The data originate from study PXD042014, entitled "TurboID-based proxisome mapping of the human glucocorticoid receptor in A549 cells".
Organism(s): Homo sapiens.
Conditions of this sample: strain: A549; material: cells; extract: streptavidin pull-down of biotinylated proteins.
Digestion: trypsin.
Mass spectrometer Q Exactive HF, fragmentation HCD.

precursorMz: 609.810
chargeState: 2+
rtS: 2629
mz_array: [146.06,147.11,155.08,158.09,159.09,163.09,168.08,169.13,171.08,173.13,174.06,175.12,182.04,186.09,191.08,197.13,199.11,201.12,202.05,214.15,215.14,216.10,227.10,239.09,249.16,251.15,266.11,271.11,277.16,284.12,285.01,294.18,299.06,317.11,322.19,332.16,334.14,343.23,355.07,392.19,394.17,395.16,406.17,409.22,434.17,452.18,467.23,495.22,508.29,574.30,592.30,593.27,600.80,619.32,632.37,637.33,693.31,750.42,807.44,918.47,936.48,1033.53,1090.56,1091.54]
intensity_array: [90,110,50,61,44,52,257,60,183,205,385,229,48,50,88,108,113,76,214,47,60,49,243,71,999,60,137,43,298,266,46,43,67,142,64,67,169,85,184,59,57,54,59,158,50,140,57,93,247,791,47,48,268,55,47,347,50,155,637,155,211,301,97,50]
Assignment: QGPEGLEVSFR
Estimated probability: 0.99
PTMs: none; Molecular formula: C53H83N15O18; Calculated monoisotopic mass: 1217.6041 Da; Bond coverage: 10 of 10; Species: Homo sapiens; Measured neutral mass: 1217.605 Da; Stretches of unproven order: none
Peak annotations:
y1: 175.12
y2: 322.19
y3: 409.22
y4: 508.29
y5: 637.33
y6: 750.42
y7: 807.44
y8: 936.48
y9: 1033.53
y10: 1090.56
b2: 186.09
y3-17: 392.19
y5-18: 619.32
y8-18: 918.47
b2-18: 168.08
b3-17: 266.11
b4-18: 394.17
b4-17: 395.16
b5-17: 452.18
b7-18: 693.31
a2: 158.09
p-18^2+: 600.80
int. GPE: 284.12